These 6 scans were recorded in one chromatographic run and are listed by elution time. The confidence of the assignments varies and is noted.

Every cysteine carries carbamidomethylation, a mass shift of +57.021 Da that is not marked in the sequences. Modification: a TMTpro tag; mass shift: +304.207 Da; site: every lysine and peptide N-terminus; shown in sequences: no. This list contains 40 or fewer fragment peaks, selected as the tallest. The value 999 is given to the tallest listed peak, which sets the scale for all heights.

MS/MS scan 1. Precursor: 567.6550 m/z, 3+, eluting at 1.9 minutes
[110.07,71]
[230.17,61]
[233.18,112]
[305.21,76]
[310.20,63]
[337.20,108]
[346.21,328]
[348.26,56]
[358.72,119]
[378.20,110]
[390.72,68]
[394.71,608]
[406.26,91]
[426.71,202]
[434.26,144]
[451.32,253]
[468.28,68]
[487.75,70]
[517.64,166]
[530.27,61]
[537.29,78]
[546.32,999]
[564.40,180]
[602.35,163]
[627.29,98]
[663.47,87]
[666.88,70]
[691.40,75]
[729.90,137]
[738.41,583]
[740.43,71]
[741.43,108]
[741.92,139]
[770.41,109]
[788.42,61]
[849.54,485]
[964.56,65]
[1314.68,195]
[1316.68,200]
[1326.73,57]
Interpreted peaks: 546.32: prec-CH4SO^3+; 849.54: y5; 451.32: y1; 426.71: b4^2+; 564.40: y2; 434.26: b1; 406.26: a1; 663.47: y3; 305.21: tag ion; 964.56: y6; 788.42: b4-CH4SO
Peptide: EM[+15.9949]RDGEVIK (confidence 99%)
Share of listed intensity explained: 39%
Bond coverage: 6 of 8
Termini: one end was not made by the enzyme
Order not fixed by the main ion series: M2-R3, G5-E6

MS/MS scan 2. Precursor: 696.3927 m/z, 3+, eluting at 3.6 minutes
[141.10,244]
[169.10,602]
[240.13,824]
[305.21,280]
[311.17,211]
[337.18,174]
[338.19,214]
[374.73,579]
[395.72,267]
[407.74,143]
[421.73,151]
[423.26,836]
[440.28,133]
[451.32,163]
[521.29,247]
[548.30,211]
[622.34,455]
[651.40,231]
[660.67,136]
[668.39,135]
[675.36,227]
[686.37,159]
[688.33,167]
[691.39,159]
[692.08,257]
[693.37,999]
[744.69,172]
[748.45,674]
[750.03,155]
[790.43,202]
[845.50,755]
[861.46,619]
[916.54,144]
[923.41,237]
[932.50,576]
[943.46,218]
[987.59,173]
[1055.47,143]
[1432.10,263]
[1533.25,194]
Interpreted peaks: 693.37: b4; 423.26: y5^2+; 240.13: int. APA; 845.50: y5; 748.45: y4; 861.46: b6; 169.10: int. AP; 374.73: y4^2+; 932.50: b7; 622.34: b3; 305.21: tag ion; 521.29: b2; 141.10: int. AP-CO; 651.40: y3; 675.36: b4-H2O; 311.17: int. APAA; 790.43: b5; 337.18: int. PAAP; 987.59: y7; 451.32: y1; 916.54: y6
Peptide: SETAPAAPAAAPPAEK (confidence 90%)
Share of listed intensity explained: 72%
Bond coverage: 12 of 15
Order not fixed by the main ion series: S1-E2, P8-A9, A14-E15

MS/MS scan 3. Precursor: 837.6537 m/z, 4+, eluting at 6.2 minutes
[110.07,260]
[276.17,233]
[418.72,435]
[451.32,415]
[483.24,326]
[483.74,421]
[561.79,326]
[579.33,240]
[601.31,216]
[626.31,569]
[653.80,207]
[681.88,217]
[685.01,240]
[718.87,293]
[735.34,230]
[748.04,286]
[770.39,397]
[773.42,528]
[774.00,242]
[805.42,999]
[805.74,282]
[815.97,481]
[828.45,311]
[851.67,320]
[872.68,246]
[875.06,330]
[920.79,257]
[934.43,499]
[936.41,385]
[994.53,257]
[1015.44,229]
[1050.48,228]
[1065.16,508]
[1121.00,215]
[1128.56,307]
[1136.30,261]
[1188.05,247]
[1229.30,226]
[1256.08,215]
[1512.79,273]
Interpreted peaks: 815.97: y11-H2O^2+; 451.32: y1; 110.07: imm H
Peptide: EGNCSGCIQDCNRALELHPFSM[+15.9949]K (confidence 20%) or NNMATITISNDEDAPTIEFEEAAYQ[+0.9840]VR (confidence 5%)

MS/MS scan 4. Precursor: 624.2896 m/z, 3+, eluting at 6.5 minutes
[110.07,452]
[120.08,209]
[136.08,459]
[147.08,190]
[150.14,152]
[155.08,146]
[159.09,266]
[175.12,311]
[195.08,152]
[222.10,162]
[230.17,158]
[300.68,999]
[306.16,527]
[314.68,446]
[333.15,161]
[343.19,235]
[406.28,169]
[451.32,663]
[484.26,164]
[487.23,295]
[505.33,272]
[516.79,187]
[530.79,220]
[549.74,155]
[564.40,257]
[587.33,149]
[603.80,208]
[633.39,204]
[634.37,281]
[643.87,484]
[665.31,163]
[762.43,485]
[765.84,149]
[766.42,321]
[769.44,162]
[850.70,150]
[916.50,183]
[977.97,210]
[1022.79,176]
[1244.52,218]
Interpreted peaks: 306.16: y2; 136.08: imm Y; 110.07: imm H; 314.68: b2^2+; 175.12: y1; 159.09: imm W; 343.19: b3^2+; 665.31: y5; 333.15: y5^2+
Peptide: WHGYDNELMDMR (confidence 50%)

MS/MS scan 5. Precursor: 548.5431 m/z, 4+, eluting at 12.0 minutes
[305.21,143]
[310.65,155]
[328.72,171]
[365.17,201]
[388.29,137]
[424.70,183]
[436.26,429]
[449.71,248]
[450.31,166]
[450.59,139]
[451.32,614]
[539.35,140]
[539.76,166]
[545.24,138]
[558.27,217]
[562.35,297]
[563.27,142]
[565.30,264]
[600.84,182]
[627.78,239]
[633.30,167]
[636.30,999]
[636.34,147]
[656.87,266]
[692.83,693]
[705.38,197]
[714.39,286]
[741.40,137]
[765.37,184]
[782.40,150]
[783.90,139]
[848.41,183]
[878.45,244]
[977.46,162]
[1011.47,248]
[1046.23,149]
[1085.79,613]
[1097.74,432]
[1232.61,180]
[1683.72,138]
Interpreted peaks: 451.32: y1; 436.26: b1; 562.35: y2-NH3; 656.87: y8^2+; 565.30: b2; 878.45: y12^2+; 705.38: y9-NH3^2+; 765.37: b4; 636.34: b3; 305.21: tag ion
Peptide: MEAENLEQLIDQK plus a sodium ion in place of a proton (+21.982 Da), site not determined (confidence 90%)

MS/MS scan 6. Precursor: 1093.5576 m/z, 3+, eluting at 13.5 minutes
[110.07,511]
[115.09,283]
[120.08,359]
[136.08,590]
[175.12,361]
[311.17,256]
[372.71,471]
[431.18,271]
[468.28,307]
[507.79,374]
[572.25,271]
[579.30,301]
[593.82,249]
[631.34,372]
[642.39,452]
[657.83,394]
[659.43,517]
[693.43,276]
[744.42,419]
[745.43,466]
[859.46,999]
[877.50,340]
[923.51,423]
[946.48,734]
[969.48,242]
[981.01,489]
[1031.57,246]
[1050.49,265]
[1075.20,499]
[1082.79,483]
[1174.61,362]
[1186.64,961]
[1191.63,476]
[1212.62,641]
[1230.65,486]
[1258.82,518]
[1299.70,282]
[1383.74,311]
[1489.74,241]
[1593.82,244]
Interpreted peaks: 859.46: b4; 946.48: b5; 1212.62: y10-NH3; 136.08: imm Y; 745.43: b3 isotope; 744.42: b3; 631.34: b2; 1174.61: b7; 175.12: y1; 468.28: b1; 431.18: int. DSLD
Peptide: YYLDSLDRIGAADYQPTEQ[+0.9840]DILRTR with an M+1 precursor (confidence 70%) or YYLDSLDRIGAADYQ[+0.9840]PTEQDILRTR with an M+1 precursor (confidence 5%)

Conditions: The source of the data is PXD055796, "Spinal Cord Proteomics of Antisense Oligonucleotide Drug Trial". Sample source (organism): Homo sapiens. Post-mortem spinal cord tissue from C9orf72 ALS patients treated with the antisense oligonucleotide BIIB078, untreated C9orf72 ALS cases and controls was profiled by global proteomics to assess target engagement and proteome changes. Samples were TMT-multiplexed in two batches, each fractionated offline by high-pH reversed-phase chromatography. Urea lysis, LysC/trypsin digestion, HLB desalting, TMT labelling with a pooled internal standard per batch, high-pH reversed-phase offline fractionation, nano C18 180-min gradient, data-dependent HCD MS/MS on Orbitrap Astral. Conditions of this sample: run type: fraction series; material: spinal cord tissue; extract: high-pH reversed-phase peptide fraction; fraction: 62. Digestion protease: trypsin. The fragmentation method was HCD, and the measurements were made on Orbitrap Astral.